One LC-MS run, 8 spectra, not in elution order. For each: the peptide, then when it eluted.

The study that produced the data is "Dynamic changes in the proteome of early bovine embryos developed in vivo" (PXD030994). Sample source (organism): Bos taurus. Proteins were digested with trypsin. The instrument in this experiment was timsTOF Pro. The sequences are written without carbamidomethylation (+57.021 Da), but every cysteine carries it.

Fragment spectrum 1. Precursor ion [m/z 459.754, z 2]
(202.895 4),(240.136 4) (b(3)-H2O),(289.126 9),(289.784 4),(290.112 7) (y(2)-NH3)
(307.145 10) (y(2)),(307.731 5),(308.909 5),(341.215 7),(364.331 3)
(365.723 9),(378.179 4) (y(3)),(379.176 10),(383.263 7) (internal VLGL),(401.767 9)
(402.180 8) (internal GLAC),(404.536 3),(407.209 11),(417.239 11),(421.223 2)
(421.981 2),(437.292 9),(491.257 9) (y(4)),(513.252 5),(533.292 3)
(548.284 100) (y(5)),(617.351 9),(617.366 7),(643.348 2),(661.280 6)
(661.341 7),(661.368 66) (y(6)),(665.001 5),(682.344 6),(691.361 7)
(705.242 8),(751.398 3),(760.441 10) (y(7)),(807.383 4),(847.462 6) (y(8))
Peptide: ASVLGLACK
Confidence: confident, 99%
RT: 33.0 min

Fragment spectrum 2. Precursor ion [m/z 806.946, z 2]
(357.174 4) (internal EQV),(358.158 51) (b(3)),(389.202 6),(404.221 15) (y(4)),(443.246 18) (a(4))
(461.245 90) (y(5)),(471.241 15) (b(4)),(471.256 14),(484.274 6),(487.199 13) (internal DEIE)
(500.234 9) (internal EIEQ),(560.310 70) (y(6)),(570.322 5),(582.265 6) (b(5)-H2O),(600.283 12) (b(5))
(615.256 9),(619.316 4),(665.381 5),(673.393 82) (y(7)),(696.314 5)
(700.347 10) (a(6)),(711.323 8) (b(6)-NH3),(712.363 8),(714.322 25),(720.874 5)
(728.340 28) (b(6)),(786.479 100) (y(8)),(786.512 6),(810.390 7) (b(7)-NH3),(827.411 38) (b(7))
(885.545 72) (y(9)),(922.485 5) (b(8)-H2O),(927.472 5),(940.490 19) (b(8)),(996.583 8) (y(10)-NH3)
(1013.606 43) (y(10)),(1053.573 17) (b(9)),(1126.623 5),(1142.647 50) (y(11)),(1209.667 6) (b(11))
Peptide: LDEIEQVILVGGATR
Confidence: confident, 99%
RT: 75.8 min

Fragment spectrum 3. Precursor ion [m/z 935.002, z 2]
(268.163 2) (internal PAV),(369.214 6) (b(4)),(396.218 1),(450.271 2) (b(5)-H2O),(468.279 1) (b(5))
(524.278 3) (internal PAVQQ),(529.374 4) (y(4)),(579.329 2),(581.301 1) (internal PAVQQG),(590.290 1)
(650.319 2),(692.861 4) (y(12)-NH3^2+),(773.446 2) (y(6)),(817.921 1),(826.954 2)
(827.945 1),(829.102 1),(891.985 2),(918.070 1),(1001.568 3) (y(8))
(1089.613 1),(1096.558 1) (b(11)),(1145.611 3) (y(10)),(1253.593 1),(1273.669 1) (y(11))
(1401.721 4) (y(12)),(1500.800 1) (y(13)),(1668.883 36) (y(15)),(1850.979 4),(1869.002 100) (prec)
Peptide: SLPAVQQGSLDEDLIRK
Confidence: confident, 99%
RT: 55.6 min

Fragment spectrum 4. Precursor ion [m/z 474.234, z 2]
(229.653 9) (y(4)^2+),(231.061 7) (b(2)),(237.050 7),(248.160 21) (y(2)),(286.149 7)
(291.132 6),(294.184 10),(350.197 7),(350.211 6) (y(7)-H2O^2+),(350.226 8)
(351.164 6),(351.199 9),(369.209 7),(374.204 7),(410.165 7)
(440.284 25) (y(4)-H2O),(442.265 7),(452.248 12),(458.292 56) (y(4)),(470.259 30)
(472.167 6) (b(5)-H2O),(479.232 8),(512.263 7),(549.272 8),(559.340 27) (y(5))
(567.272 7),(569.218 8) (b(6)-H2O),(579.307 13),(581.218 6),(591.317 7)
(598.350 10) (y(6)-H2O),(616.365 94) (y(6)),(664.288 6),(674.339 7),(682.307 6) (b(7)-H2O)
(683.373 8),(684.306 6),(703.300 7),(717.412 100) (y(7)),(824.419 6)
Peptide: DDTGTPITK
Confidence: confident, 99%
RT: 10.8 min

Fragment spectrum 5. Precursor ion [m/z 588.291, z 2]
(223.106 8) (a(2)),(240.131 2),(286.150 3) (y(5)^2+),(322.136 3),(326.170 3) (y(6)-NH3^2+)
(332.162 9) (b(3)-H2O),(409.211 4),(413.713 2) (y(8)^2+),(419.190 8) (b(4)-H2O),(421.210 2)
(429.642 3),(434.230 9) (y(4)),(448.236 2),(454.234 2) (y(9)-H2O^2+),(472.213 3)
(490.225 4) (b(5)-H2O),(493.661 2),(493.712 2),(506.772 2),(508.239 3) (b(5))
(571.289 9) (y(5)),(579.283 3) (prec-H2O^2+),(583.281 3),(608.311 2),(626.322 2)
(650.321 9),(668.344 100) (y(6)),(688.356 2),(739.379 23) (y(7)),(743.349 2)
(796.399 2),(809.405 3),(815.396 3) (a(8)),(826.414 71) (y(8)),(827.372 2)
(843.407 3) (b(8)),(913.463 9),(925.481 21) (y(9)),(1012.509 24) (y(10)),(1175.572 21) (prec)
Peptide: YSVSAPHTASR
Confidence: confident, 99%
RT: 11.3 min

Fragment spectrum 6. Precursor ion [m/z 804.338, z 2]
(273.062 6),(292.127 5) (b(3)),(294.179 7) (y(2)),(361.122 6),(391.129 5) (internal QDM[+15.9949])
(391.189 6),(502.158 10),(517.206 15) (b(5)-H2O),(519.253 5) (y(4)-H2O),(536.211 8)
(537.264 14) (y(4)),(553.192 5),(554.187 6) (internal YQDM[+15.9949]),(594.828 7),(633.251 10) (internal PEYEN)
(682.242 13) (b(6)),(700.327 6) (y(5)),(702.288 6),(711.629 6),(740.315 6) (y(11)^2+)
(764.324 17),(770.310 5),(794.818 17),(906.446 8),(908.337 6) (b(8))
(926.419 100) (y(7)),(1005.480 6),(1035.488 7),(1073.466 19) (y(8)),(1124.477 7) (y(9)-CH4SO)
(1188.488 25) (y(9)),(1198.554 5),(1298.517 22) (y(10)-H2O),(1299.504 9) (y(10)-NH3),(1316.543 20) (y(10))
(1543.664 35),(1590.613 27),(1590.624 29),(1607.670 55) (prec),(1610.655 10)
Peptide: AGYQDM[+15.9949]PEYENFK
Confidence: confident, 99%
RT: 36.9 min

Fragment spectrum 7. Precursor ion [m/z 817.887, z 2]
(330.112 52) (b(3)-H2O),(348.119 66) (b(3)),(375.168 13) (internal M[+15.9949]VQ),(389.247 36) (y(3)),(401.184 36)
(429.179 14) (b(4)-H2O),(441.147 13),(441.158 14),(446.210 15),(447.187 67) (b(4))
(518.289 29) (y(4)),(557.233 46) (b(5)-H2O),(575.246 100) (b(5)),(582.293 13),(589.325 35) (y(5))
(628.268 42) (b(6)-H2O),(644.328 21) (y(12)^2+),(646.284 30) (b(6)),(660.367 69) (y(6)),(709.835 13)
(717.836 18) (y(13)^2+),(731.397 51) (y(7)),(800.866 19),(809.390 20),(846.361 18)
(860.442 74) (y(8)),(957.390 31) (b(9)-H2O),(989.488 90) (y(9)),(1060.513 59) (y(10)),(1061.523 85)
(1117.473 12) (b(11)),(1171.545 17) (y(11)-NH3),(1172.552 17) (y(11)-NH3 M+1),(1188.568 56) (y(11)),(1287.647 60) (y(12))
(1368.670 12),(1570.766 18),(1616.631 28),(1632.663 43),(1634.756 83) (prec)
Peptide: EAM[+15.9949]VQAEEAAAEITR
Confidence: confident, 99%
RT: 43.6 min

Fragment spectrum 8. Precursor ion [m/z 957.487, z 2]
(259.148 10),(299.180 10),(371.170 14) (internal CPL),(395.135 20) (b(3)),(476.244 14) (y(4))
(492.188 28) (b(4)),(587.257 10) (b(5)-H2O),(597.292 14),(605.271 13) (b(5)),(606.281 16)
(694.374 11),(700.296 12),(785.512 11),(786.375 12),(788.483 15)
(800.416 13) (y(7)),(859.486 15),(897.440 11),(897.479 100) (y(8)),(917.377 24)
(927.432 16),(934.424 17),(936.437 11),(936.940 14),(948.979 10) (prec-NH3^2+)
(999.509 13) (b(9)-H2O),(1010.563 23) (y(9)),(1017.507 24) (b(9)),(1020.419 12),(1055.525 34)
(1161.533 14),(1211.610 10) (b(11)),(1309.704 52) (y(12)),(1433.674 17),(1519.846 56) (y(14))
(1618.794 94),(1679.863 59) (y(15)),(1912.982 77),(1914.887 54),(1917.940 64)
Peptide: SFCPLPTTLPPINDVSR
Confidence: confident, 99%
RT: 78.6 min